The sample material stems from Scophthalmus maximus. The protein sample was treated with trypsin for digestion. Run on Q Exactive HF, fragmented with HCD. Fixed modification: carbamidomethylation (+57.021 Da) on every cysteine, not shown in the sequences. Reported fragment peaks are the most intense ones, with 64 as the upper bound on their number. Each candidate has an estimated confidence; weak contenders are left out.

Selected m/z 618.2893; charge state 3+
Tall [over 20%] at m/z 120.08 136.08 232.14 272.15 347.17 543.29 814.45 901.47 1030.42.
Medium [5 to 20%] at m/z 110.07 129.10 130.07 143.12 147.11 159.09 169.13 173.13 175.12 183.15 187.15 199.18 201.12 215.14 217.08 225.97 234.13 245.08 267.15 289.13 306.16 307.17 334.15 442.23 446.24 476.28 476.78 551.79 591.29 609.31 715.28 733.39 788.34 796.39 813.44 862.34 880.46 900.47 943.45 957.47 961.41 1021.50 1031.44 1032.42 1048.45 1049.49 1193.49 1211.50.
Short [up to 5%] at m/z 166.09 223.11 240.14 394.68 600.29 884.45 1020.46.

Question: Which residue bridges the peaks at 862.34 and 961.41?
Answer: Gap 99.07: valine (V), residue mass 99.07.

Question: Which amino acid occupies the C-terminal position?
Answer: R, that is, arginine.

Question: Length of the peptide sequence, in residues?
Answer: Residues: 16.

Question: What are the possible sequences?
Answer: DEDAFHFVSYVPVN(+0.98)GR
Conf.: near certain, 99%
Close rivals: none

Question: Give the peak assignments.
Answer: 543.29: y5 | 136.08: immonium Y | 120.08: immonium F | 232.14: y2 | 272.15: y5(2+) | 347.17: y3 | 1030.42: b9-H2O | 1193.49: b10-H2O | 110.07: immonium H | 175.12: y1 | 961.41: b8 | 715.28: b6 | 862.34: b7 | 446.24: y4 | 217.08: a2 | 796.39: y14-NH3(2+) | 245.08: b2 | 1211.50: b10

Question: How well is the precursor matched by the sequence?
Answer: From the calculated m/z, 618.2882, an error of +1.8 ppm follows.